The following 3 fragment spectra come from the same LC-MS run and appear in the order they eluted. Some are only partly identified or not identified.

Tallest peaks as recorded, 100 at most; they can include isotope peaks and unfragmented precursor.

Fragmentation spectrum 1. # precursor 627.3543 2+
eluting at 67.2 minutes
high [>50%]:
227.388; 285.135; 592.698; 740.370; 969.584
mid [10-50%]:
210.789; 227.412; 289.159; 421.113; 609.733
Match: FHPTVNQGILK - about even, 45%
Measured neutral mass: 1252.694 Da
Matched peaks: {"285.135": "b2", "969.584": "y9"}

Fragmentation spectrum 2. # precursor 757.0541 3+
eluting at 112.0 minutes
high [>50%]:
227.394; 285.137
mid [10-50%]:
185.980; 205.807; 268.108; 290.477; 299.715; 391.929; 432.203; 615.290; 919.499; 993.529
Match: FHFPVGNVHLDSEQALGFVR - about even, 60%
Measured neutral mass: 2268.140 Da
Matched peaks: {"285.137": "b2", "432.203": "b3", "919.499": "y8"}

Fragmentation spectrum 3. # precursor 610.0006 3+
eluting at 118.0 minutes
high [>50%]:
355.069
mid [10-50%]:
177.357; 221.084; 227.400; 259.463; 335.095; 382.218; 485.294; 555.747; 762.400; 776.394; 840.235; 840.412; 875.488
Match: HVLFVEDIIDTGQTLK - about even, 60%
Measured neutral mass: 1826.980 Da
Matched peaks: {"762.400": "y7", "776.394": "b14-NH3++", "840.412": "b7", "875.488": "y8"}

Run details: Sample: Streptococcus pneumoniae D39. The study examines how the conserved streptococcal S protein (Ess) coordinates cell wall repair and modification in Streptococcus pneumoniae. Proteins interacting with the S protein were identified by GFP-Trap pull-down of a GFP-Ess fusion strain compared with a strain expressing GFP alone as a negative control, followed by LC-MS/MS. The sample: strain: D39; material: cell lysate; medium: C+Y medium; time: exponential phase (OD600 0.2); extract: GFP-Trap pull-down. The protein sample was treated with trypsin for digestion. Acquired on Orbitrap Exploris 480.